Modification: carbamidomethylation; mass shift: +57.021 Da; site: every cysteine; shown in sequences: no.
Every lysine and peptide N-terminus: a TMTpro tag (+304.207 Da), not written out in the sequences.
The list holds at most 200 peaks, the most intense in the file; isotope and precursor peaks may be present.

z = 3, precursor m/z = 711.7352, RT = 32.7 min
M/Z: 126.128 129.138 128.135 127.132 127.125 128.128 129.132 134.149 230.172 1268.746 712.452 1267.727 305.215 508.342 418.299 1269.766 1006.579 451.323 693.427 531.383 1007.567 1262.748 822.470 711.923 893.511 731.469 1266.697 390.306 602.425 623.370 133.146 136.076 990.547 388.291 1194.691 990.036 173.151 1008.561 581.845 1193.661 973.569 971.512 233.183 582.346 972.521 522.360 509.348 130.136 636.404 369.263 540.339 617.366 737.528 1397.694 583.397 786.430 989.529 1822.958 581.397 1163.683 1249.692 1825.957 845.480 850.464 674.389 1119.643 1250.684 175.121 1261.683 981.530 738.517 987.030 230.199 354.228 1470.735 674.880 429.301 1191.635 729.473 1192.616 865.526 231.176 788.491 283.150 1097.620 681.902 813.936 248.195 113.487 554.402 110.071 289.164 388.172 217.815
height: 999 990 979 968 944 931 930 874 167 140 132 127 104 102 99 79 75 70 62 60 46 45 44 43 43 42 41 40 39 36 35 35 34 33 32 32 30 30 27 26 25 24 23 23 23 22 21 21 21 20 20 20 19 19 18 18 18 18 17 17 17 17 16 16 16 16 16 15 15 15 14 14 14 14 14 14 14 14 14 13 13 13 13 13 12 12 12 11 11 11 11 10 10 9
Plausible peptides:
1. KFYDANYDGK, 99%
Modifications: only the fixed ones; Elemental formula: C80[13C]21H152N16[15N]6O27; Calculated monoisotopic mass: 2132.1724 Da; Error: +5.3 ppm; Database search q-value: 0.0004; Protein match: Microtubule-associated protein RP/EB family member 2 (Mapre2, Q8R001); Location: 155-164; Measured neutral mass: 2132.184 Da; Order not shown by the fragments: F2-D4
Ions assigned:
- reporter ion, 126.13
- reporter ion, 127.13
- reporter ion, 127.13
- reporter ion, 128.13
- reporter ion, 128.14
- reporter ion, 129.13
- reporter ion, 129.14
- reporter ion, 130.14
- reporter ion, 133.15
- reporter ion, 134.15
- immonium Y, 136.08
- cleaved tag, 305.22
- b1++, 369.26
- y1, 451.32
- y2, 508.34
- y2 iso1, 509.35
- b4++, 581.85
- b4++ iso1, 582.35
- b5++, 617.37
- y3, 623.37
- b6++, 674.39
- b1, 737.53
- y4, 786.43
- y6, 971.51
- y6 iso1, 972.52

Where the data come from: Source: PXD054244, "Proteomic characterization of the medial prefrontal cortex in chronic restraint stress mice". Biological source: Mus musculus. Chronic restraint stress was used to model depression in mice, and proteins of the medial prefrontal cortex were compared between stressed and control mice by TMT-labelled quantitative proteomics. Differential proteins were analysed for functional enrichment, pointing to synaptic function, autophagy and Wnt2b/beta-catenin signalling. Protease used: trypsin. For these measurements the instrument was Orbitrap Fusion Lumos.